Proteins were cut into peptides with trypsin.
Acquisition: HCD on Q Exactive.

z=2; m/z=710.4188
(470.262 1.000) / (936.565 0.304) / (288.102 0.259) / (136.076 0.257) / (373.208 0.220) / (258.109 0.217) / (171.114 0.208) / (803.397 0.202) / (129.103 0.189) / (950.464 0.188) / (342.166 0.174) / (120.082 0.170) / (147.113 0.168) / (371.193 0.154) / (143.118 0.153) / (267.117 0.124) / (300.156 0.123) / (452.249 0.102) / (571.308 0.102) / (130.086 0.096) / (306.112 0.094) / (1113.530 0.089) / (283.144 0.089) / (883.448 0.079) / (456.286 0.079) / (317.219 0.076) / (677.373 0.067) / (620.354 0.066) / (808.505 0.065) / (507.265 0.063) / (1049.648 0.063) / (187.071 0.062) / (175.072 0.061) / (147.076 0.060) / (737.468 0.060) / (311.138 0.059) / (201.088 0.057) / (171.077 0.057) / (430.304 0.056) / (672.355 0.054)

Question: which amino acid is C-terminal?
Lysine [K].

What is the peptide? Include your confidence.
IGEAIGAAHAVIGLK - 0.99

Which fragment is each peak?
mz,ion
129.103,y1-H2O
130.086,y1-NH3
143.118,a2
147.113,y1
171.114,b2
258.109,internal GEA
300.156,b3
317.219,y3
371.193,b4
430.304,y4
737.468,y7
808.505,y8
936.565,y10
1049.648,y11
Apparently also in the isolation window: SSMYFMTTPPEK (2+), giving b2 175.072, b3 306.112, y3 373.208, y4 470.262, y5 571.308, y6 672.355, y7 803.397, y8 950.464, y9 1113.530